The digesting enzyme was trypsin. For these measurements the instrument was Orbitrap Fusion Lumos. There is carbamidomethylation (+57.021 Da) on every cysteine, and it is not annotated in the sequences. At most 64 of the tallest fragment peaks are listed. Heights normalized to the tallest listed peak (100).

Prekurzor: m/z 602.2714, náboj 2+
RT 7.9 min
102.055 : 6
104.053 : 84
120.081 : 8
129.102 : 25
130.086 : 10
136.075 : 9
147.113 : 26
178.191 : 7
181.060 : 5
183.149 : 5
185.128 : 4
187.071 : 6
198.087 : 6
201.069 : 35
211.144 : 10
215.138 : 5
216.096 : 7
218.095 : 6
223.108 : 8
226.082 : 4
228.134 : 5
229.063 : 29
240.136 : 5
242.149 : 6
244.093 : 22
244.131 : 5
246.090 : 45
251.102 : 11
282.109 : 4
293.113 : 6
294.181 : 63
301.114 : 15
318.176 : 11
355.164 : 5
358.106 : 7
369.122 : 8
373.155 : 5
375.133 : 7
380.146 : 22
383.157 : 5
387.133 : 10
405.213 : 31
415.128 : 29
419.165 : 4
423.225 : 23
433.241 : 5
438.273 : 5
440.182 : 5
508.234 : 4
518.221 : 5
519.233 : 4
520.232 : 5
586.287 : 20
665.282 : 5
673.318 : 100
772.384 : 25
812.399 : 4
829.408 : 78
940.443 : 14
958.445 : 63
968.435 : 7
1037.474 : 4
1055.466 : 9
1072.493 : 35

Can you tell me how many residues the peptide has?
Residue count: 10.

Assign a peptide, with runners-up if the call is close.
MNEGVSYEFK - 99%

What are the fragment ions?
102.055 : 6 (imm E)
104.053 : 84 (imm M)
120.081 : 8 (imm F)
129.102 : 25 (y1-H2O+)
130.086 : 10 (y1-NH3+)
136.075 : 9 (imm Y)
147.113 : 26 (y1+)
178.191 : 7 (?)
181.060 : 5 (?)
183.149 : 5 (?)
185.128 : 4 (?)
187.071 : 6 (int(EG))
198.087 : 6 (?)
201.069 : 35 (?)
211.144 : 10 (?)
215.138 : 5 (?)
216.096 : 7 (int(NE-CO))
218.095 : 6 (a2+)
223.108 : 8 (int(SY-CO))
226.082 : 4 (int(NE-H2O))
228.134 : 5 (?)
229.063 : 29 (b2-NH3+)
240.136 : 5 (?)
242.149 : 6 (?)
244.093 : 22 (int(NE))
244.131 : 5 (int(GVS))
246.090 : 45 (b2+)
251.102 : 11 (int(SY))
282.109 : 4 (?)
293.113 : 6 (int(YE))
294.181 : 63 (y2+)
301.114 : 15 (int(NEG))
318.176 : 11 (?)
355.164 : 5 (?)
358.106 : 7 (b3-NH3+)
369.122 : 8 (?)
373.155 : 5 (?)
375.133 : 7 (b3+)
380.146 : 22 (int(SYE))
383.157 : 5 (?)
387.133 : 10 (?)
405.213 : 31 (y3-H2O+)
415.128 : 29 (b4-NH3+)
419.165 : 4 (?)
423.225 : 23 (y3+)
433.241 : 5 (?)
438.273 : 5 (?)
440.182 : 5 (int(YEF))
508.234 : 4 (?)
518.221 : 5 (?)
519.233 : 4 (?)
520.232 : 5 (?)
586.287 : 20 (y4+)
665.282 : 5 (?)
673.318 : 100 (y5+)
772.384 : 25 (y6+)
812.399 : 4 (?)
829.408 : 78 (y7+)
940.443 : 14 (y8-H2O+)
958.445 : 63 (y8+)
968.435 : 7 (?)
1037.474 : 4 (?)
1055.466 : 9 (y9-NH3+)
1072.493 : 35 (y9+)

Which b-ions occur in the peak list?
b2 and b3.

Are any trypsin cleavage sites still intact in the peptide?
No missed cleavages.

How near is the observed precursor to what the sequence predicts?
Compared with the calculated m/z (602.2712), the error amounts to +0.4 ppm.

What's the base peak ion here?
That's y5+ at m/z 673.318, in other words the last 5 residues (SYEFK), charge 1+.